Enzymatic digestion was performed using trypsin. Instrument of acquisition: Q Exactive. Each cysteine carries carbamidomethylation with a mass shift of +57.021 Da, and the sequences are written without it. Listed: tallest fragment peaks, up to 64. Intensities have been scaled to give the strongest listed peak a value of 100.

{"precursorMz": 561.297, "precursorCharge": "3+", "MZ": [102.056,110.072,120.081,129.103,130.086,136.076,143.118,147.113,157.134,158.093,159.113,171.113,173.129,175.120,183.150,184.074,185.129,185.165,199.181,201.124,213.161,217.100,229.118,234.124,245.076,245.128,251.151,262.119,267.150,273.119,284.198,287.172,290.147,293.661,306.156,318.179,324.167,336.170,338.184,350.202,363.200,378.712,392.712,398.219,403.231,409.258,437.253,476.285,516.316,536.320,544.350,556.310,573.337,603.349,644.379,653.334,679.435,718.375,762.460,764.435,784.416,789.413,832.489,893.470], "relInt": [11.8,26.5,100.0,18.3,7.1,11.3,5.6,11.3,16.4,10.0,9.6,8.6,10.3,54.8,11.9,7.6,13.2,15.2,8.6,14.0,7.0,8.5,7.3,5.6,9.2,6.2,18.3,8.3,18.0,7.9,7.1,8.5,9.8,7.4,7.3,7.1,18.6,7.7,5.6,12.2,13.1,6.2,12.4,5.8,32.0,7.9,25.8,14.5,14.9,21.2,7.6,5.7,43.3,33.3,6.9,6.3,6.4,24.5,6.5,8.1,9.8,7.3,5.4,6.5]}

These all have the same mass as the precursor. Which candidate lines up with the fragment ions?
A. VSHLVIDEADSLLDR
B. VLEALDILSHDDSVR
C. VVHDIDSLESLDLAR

Pick A, VSHLVIDEADSLLDR.

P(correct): 0.99
What each peak is: imm E 102.056 | imm H 110.072 | y1-NH3 158.093 | a2 159.113 | y1 175.120 | y2-NH3 273.119 | y2 290.147 | y5-NH3^2 293.661 | b3-H2O 306.156 | b3 324.167 | int. SHL 338.184 | y3 403.231 | a4 409.258 | b4 437.253 | y4 516.316 | b5 536.320 | y5 603.349 | y6 718.375 | b7 764.435 | y7 789.413 | b8 893.470